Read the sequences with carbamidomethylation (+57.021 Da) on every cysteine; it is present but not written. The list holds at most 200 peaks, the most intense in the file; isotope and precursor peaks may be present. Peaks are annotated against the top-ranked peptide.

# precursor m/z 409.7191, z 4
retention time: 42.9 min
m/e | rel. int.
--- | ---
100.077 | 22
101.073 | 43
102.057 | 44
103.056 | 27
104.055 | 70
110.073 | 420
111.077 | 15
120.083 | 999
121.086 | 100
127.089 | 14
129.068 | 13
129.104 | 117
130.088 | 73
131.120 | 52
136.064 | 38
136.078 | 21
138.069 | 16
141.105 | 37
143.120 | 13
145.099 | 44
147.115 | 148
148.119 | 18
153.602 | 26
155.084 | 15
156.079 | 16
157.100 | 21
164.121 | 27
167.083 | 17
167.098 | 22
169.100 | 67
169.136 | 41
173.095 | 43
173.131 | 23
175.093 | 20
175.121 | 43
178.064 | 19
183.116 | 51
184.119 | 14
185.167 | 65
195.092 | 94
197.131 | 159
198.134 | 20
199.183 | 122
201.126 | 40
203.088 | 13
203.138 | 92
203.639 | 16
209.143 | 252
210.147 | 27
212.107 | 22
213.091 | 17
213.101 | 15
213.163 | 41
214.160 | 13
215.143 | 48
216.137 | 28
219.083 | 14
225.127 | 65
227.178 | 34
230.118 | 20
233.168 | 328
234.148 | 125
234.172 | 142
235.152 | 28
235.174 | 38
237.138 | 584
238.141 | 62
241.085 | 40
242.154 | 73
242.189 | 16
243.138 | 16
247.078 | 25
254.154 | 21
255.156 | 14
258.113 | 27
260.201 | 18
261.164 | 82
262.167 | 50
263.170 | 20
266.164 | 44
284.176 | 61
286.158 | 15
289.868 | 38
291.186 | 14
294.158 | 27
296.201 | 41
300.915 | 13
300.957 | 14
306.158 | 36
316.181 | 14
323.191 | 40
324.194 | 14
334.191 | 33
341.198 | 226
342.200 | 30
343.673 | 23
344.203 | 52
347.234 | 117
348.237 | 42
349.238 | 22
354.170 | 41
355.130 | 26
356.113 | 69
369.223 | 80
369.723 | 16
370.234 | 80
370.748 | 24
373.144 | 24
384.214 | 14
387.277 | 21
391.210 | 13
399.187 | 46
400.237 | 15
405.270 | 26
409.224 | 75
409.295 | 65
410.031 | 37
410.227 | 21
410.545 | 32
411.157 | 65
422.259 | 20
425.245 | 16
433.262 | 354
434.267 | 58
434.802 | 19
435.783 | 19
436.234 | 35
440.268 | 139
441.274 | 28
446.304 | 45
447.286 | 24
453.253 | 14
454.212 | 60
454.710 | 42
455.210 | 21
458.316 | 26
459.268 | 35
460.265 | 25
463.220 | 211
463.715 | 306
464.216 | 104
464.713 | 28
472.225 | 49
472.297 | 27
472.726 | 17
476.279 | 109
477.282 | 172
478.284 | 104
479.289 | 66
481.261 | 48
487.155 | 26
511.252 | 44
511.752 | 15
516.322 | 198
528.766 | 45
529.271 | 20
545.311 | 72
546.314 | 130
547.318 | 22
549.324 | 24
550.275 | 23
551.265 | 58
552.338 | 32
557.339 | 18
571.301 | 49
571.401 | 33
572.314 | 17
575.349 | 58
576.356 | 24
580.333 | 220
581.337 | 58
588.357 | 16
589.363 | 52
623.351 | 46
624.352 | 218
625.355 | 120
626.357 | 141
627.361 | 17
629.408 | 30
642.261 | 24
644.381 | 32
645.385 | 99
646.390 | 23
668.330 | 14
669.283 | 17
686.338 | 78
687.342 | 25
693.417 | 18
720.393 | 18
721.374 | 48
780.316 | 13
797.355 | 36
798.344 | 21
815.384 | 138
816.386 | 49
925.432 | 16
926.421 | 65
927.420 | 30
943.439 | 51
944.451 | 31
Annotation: 120.083 is imm. F, 237.138 is b2, 110.073 is imm. H, 433.262 is b4, 233.168 is int FI-CO, 463.715 is y8-NH3++, 209.143 is a2, 341.198 is y3, 580.333 is b5, 463.220 is y8-H2O++, 197.131 is int VP, 147.115 is y1, 440.268 is y4, 815.384 is y7, 129.104 is y1-H2O, 464.216 is y8-NH3++ 13C, 121.086 is imm. F 13C, 195.092 is int GH, 261.164 is int FI, 686.338 is y6, 130.088 is y1-NH3, 242.154 is int IQ, 104.055 is imm. M, 926.421 is y8-NH3, 238.141 is b2 13C, 284.176 is y2, 434.267 is b4 13C, 581.337 is b5 13C, 344.203 is int PVF, 943.439 is y8, 472.225 is y8++, 816.386 is y7 13C, 399.187 is y7-H2O++, 528.766 is y9++, 102.057 is imm. E, 266.164 is y2-H2O, 101.073 is imm. Q, 169.136 is int VP-CO, 296.201 is int VPV, 334.191 is b3, 552.338 is a5, 342.200 is y3 13C, 927.420 is y8-NH3 13C, 441.274 is y4 13C, 464.713 is y8-NH3++ 13C2, 294.158 is int VGH, 210.147 is a2 13C, 258.113 is int QE, 405.270 is a4, 355.130 is int QED-H2O, 247.078 is int DM, 687.342 is y6 13C, 373.144 is int QED, 343.673 is y6++, 157.100 is int VG, 422.259 is y4-H2O, 230.118 is int QE-CO, 198.134 is int VP 13C, 529.271 is y9++ 13C, 148.119 is y1 13C, 693.417 is b6, 472.726 is y8++ 13C, 925.432 is y8-H2O, 111.077 is imm. H 13C, 286.158 is y5++, 668.330 is y6-H2O, 316.181 is b3-H2O, 219.083 is int DM-CO, 214.160 is int IQ-CO
Hits:
  HVPVFIQEDMVGHK	99%
PTMs: none
Formula: C74H114N20O20S
Calculated monoisotopic mass: 1634.8239 Da
Precursor error: +14.3 ppm
Backbone bonds with an ion: 12 of 13
Protein's organism: Brochothrix thermosphacta
Measured neutral mass: 1634.847 Da

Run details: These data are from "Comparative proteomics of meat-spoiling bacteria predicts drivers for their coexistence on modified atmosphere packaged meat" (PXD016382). Proteolytic enzyme: trypsin. These are HCD spectra acquired on Q Exactive HF-X.